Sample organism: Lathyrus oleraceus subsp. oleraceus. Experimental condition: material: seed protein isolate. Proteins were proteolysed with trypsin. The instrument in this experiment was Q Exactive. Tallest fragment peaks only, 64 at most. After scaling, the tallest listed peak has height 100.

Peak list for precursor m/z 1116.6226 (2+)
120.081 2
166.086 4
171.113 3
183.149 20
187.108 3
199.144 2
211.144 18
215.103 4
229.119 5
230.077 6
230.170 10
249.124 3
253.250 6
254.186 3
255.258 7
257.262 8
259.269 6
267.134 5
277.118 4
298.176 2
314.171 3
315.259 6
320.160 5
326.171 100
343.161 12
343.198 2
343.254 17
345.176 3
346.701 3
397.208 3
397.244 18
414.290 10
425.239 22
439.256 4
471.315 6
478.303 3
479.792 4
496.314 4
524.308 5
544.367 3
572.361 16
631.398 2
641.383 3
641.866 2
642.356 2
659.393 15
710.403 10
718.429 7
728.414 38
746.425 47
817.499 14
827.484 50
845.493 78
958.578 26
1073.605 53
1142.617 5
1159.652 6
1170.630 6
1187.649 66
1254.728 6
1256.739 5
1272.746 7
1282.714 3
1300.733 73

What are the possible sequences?
[+229.1629]-LAGTSSVINDLPLDVVAATF
Confidence: 0.95
Runners-up: none

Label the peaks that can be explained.
326.171 internal DLP, 845.493 b7+, 1300.733 b11+, 1187.649 b10+, 827.484 b7-H2O+, 746.425 b6+, 728.414 b6-H2O+, 958.578 b8+, 425.239 internal PLDV, 183.149 internal LP-CO, 211.144 internal LP, 343.254 b1+, 572.361 b4+, 659.393 b5+, 817.499 a7+, 343.161 internal IND, 414.290 b2+, 230.170 tag ion, 718.429 a6+, 1170.630 b10-NH3+, 315.259 a1+, 1159.652 a10+, 471.315 b3+, 230.077 internal ND, 267.134 y2+, 320.160 y3-H2O+, 1142.617 y11-H2O+, 524.308 internal PLDVV, 229.119 internal DL, 439.256 internal DLPL, 215.103 internal DV, 166.086 y1+, 544.367 a4+, 187.108 internal SV, 171.113 internal VA, 314.171 internal DVV, 249.124 y2-H2O+, 641.383 b5-H2O+, 1282.714 b11-H2O+, 631.398 a5+, 199.144 internal VV, 343.198 internal VAAT, 120.081 immonium F

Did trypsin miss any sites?
The peptide contains none.

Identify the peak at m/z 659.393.
Ion b5+ is the peak at m/z 659.393: the first 5 residues (LAGTS), charge 1+.